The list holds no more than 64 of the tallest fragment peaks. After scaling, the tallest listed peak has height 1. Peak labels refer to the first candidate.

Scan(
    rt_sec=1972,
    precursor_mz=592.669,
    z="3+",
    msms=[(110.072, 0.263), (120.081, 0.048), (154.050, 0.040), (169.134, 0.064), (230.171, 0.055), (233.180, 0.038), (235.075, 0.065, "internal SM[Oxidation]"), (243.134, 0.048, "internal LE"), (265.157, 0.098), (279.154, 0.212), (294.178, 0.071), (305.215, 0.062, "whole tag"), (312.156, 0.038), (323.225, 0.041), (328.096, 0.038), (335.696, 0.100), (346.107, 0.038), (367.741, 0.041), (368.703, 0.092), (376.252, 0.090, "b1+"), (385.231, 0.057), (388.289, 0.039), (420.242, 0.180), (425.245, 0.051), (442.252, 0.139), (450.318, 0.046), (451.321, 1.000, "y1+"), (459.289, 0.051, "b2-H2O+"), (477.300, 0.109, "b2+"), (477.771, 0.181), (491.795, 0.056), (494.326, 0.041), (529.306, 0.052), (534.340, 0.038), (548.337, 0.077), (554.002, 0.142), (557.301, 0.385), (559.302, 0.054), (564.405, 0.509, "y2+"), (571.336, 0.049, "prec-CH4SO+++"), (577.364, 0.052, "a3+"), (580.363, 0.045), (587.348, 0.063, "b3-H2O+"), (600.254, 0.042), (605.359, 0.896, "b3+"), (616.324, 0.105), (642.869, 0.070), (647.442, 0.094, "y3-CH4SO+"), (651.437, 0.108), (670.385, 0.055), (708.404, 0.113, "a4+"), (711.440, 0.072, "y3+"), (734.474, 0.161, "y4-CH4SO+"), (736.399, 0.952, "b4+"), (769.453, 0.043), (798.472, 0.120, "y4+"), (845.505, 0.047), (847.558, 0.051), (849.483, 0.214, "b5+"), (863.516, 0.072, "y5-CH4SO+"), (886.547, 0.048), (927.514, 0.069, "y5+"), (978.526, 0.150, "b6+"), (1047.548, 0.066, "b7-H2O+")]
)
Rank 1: [TMTpro]-ATQMLESM[Oxidation]IK[TMTpro]
Estimated confidence: very strong, 99%
Modifications: a TMTpro tag on the N-terminus, oxidation on M8 and a TMTpro tag on K10
Monoisotopic mass: 1774.9818 Da
Share of listed intensity explained: 60%
Cleavages seen: 9 of 9
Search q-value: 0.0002
Protein: Pyruvate kinase PKM (Pkm, P52480)
Position in protein: 327-336
Species: Mus musculus
Observed mass: 1774.985 Da
Stretches of unproven order: none

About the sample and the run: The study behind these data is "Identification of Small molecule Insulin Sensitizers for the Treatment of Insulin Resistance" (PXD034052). The specimen is from Mus musculus. Sample conditions: multiplex: pooled TMTpro-16plex channels of mixed experimental conditions. Digestion of the proteins employed trypsin. Which instrument and fragmentation? Orbitrap Eclipse and HCD.